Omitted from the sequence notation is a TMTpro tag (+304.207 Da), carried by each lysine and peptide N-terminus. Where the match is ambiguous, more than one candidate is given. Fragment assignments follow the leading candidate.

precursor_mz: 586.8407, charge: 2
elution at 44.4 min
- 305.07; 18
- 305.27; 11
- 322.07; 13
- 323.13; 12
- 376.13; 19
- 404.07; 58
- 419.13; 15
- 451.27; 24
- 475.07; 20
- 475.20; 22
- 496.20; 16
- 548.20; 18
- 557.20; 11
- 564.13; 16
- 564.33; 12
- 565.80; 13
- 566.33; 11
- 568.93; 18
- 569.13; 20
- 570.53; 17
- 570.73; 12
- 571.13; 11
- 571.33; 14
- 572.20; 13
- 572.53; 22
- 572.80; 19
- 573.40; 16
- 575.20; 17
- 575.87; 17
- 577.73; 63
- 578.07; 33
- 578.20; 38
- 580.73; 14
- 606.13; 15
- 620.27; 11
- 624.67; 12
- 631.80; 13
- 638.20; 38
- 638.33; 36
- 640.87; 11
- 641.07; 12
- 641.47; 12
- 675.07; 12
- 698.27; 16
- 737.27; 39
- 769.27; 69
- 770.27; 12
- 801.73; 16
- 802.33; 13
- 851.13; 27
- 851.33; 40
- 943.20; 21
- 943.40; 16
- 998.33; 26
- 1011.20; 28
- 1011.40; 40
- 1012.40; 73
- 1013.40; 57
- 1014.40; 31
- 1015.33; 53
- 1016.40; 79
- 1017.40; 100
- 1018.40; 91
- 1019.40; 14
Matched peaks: y2 +FR 322.07; y5 +YVN 698.27; y6 +A 769.27; b1 +V 404.07; b2 +A 475.20; b3 +Y 638.20; b4 +V 737.27; b5 +N 851.33; b6 +F 998.33; b3-H2O 620.27; a1 376.13; prec-H2O++ 577.73; y6 M+1 770.27
Possible identities:
1) VAYVNFR [95%]
Formula: C49[13C]7H86N12[15N]2O13 | Calculated monoisotopic mass: 1171.6674 Da | Explained intensity: 25% | Bond coverage: 6 of 6 | Source protein: Putative RNA-binding protein 15B (RBM15B, Q8NDT2) | Taxon: Homo sapiens | Stretches of unproven order: none

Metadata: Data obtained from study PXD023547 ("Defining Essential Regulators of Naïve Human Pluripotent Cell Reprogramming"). Sample from Homo sapiens. Sample details: material: pluripotent stem cell chromatin; extract: anti-PCGF3+5 chromatin immunoprecipitation (RIME). The digestion used trypsin. Acquired on Orbitrap Fusion Lumos with CID. Expect fragment mass errors of up to 0.5 m/z.